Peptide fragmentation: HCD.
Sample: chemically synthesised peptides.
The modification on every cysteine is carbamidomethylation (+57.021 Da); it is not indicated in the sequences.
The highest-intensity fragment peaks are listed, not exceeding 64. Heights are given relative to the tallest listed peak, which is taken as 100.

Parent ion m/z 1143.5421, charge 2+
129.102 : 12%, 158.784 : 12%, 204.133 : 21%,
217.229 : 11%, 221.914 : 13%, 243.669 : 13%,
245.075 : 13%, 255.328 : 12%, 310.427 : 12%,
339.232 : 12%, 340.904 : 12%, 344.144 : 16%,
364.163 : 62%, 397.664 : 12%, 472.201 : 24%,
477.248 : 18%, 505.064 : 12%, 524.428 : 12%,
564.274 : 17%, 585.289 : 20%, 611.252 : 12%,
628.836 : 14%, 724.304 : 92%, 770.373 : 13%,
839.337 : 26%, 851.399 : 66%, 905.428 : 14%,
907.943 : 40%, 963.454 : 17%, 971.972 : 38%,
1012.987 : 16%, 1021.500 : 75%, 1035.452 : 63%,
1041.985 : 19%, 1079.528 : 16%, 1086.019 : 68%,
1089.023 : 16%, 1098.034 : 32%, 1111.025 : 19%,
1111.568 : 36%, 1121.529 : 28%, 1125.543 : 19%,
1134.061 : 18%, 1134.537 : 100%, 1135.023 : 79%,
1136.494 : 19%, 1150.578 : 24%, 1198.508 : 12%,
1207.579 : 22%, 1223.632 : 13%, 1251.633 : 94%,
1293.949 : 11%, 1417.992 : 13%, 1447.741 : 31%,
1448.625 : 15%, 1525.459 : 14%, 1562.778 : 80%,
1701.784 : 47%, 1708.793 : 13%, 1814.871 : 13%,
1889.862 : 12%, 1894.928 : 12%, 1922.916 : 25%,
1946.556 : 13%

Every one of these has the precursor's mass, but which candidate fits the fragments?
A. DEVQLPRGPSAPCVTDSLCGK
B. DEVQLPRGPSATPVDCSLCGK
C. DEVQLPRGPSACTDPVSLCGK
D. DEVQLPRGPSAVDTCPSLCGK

Selected: B, DEVQLPRGPSATPVDCSLCGK. Tally of matched b and y ions: 22 for A, 28 for B, 22 for C and 22 for D.

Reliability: very high, 99%
What each peak is:
precursor-H2O++ 1134.537
b12 1251.633
y6 724.304
b15 1562.778
precursor-NH3++ 1135.023
y19++ 1021.500
y20++ 1086.019
y16++ 851.399
y9 1035.452
y3 364.163
y16 1701.784
y17++ 907.943
y18++ 971.972
b14 1447.741
y7 839.337
b18 1922.916
b4 472.201
b11 1150.578
y2 204.133
b5 585.289
y10 1136.494
b19++ 1041.985
y4 477.248
y18-NH3++ 963.454
y5 564.274
y19-NH3++ 1012.987
b10 1079.528
b3 344.144
y14 1448.625
b17++ 905.428
a12 1223.632
b2 245.075
y17 1814.871
a18 1894.928
y1-H2O 129.102